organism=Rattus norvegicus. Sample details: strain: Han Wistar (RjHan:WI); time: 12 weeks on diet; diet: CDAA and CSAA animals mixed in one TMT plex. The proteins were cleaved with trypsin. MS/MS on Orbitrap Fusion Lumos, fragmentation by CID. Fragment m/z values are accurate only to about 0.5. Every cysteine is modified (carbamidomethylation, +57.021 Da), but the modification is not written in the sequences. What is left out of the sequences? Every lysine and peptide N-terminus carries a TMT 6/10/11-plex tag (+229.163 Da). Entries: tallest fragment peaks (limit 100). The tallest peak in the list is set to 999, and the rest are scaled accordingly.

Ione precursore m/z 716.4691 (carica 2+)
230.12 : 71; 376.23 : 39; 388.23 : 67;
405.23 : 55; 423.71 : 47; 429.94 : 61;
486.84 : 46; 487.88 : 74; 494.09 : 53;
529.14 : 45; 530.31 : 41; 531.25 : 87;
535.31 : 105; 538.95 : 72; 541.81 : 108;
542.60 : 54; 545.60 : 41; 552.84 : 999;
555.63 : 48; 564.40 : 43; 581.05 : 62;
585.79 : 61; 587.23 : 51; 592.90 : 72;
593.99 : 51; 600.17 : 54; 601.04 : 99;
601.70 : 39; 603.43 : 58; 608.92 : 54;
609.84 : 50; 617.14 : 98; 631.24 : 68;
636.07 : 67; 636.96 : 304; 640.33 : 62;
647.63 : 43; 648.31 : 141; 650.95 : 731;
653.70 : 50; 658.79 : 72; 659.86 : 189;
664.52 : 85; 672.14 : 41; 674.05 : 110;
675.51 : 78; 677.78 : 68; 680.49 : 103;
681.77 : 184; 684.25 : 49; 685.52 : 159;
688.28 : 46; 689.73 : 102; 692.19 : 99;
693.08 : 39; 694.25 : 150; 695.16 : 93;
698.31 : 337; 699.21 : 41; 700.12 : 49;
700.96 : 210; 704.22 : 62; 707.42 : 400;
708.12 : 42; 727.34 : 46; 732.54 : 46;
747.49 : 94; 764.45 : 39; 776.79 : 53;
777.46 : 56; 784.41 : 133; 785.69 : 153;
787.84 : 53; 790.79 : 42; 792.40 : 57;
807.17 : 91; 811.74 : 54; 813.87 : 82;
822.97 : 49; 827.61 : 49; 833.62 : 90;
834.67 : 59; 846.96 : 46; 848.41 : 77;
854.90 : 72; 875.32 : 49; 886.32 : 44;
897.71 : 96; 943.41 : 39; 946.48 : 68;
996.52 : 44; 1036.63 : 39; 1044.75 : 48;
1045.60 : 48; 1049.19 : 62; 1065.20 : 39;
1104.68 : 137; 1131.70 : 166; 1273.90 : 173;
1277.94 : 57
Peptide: ASFLVKPVL, probability 99%
Error: -2.1 ppm
Share of listed intensity explained: 34%
Measured neutral mass: 1430.924 Da
Ions assigned: [(388.23, "b2"), (535.31, "b3"), (552.84, "b6++"), (648.31, "b4"), (650.95, "b8++"), (685.52, "y4"), (707.42, "precursor-H2O++"), (747.49, "b5"), (784.41, "y5"), (897.71, "y6"), (1044.75, "y7"), (1104.68, "b6"), (1131.70, "y8")]